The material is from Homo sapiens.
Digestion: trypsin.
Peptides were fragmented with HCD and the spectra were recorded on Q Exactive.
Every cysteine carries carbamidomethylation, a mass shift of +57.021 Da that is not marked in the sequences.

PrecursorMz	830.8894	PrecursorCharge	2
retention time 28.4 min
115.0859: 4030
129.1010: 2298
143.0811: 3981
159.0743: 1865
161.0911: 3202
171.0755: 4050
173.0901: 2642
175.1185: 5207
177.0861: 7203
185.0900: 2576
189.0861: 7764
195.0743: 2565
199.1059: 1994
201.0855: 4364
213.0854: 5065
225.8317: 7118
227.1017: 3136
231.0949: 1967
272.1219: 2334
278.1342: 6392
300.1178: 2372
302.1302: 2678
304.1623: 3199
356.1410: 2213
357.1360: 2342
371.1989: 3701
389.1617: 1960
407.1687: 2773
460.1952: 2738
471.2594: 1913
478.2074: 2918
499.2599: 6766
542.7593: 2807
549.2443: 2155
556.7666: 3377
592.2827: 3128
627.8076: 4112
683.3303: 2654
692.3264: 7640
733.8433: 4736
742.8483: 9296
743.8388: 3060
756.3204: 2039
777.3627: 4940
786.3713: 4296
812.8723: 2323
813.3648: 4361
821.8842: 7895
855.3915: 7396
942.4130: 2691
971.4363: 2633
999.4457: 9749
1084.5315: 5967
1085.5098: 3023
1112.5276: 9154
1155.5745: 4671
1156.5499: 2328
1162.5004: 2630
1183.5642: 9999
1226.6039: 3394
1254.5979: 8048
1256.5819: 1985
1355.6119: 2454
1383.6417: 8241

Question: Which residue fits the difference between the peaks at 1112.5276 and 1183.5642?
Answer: The gap comes to 71.0366. The residue that fits is alanine (A), residue mass 71.0371.

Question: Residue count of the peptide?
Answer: Peptide length = 17 residues.

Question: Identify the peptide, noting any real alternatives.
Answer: VDRQPSGDSGLAAETSA
P(correct): 99%

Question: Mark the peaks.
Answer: y2 177.0861, y3 278.1342, y4 407.1687, y5 478.2074, y6 549.2443, y13 1162.5004, b3 371.1989, b4 499.2599, b8 855.3915, b9 942.4130, b10 999.4457, b11 1112.5276, b11^2+ 556.7666, b12 1183.5642, b12^2+ 592.2827, b13 1254.5979, b13^2+ 627.8076, b14 1383.6417, b14^2+ 692.3264, b15^2+ 742.8483, b16^2+ 786.3713, y2-18 159.0743, y4-18 389.1617, y5-18 460.1952, b15-18^2+ 733.8433, b16-18^2+ 777.3627, a11 1084.5315, a12 1155.5745, a13 1226.6039, p-18^2+ 821.8842, internal-AA-28 115.0859, internal-AA 143.0811, internal-TS-28 161.0911, internal-TS-18 171.0755, internal-AE-28 173.0901, internal-PS 185.0900, internal-TS 189.0861, internal-AE 201.0855, internal-ET-18 213.0854, internal-ET 231.0949, internal-AAE 272.1219, internal-PSGD 357.1360

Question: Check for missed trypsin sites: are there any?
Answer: Missed sites: 1, after R3.